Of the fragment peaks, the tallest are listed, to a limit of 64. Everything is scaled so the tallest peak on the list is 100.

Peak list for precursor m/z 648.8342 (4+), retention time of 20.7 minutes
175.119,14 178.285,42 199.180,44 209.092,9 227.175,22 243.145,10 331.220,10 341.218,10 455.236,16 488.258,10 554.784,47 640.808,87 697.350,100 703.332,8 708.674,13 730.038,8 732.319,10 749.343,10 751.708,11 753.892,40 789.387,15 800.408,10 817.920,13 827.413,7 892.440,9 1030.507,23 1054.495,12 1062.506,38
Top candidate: ILNKPMNM[Oxidation]QLLGDAQPHTGGERR [about even]; alternatively ILNKPM[Oxidation]NMQLLGDAQPHTGGERR [about even]
Observed mass: 2591.308 Da
Fragment matches, assuming the first: 175.119: y1 | 331.220: y2 | 455.236: y8++ | 554.784: y10++ | 640.808: y12++ | 697.350: y13++ | 753.892: y14++ | 817.920: y15++ | 1062.506: y19++ | 708.674: y19+++ | 789.387: y21+++ | 227.175: b2 | 341.218: b3 | 892.440: y8-NH3 | 1030.507: y19-CH4SO++ | 199.180: a2 | 243.145: internal NK

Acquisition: organism=Escherichia coli. The study develops and validates false-discovery-rate estimation for protein-protein interactions identified by crosslinking mass spectrometry in E. coli. In this dataset, complexes affinity-purified from E. coli K12 strains with endogenously SPA-tagged RpoB, NusG or YacL were crosslinked with the photoactivatable crosslinker sulfo-SDA. Crosslinked peptides were separated by size exclusion and acquired per fraction in duplicate injections to map the binding site of YacL on RNA polymerase. Protease used: trypsin. The instrument used was Orbitrap Fusion Lumos.